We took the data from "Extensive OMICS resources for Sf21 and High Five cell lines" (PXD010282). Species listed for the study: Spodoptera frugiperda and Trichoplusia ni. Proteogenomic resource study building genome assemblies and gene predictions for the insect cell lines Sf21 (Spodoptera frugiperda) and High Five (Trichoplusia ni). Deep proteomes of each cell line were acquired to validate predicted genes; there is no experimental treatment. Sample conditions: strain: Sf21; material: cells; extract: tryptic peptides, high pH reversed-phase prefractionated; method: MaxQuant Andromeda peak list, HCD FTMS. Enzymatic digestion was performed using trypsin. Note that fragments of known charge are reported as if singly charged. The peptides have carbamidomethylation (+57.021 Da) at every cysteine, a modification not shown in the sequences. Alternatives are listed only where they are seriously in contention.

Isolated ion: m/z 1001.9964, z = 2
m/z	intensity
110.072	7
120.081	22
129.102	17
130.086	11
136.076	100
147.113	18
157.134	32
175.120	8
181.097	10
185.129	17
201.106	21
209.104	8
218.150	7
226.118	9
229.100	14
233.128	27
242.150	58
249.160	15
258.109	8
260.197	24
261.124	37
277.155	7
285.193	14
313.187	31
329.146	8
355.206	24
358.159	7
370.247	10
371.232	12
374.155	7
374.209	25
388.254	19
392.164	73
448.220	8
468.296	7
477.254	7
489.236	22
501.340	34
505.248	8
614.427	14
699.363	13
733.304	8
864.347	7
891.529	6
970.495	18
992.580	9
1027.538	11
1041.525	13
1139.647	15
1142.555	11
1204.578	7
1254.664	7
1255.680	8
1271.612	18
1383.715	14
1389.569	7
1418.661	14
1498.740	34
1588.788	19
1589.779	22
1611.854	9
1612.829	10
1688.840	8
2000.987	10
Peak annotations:
| m/z | ion |
|---|---|
| 147.113 | y1+ +K |
| 260.197 | y2+ +L |
| 388.254 | y3+ +Q |
| 501.340 | y4+ +L |
| 614.427 | y5+ +I |
| 891.529 | y7+ +NY |
| 992.580 | y8+ +T |
| 1139.647 | y9+ +F |
| 1254.664 | y10+ +D |
| 1383.715 | y11+ +E |
| 1498.740 | y12+ +D |
| 229.100 | b2+ +MP |
| 392.164 | b3+ +Y |
| 505.248 | b4+ +L |
| 864.347 | b7+ +DED |
| 1389.569 | b11+ |
| 129.102 | y1-H2O+ |
| 130.086 | y1-NH3+ |
| 370.247 | y3-H2O+ |
| 371.232 | y3-NH3+ |
| 374.155 | b3-H2O+ |
| 201.106 | a2+ |
| 477.254 | a4+ |
| 233.128 | internal PY-CO |
| 242.150 | internal LQ |
| 249.160 | internal YL-CO |
| 261.124 | internal PY |
| 277.155 | internal YL |
| 358.159 | internal LDE |
| 374.209 | internal PYL |
| 489.236 | internal PYLD |
| 733.304 | internal PYLDED |
| 120.081 | immonium F |
| 136.076 | immonium Y |
Peptide call: MPYLDEDFTNYILQLK [confident, 99%]
Modified residues: none; Chemical formula: C93H139N19O28S; Theoretical neutral mass: 2001.9758 Da; Matched intensity: 65%; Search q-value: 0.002; Residues the ladder does not order: M1-P2, N10-Y11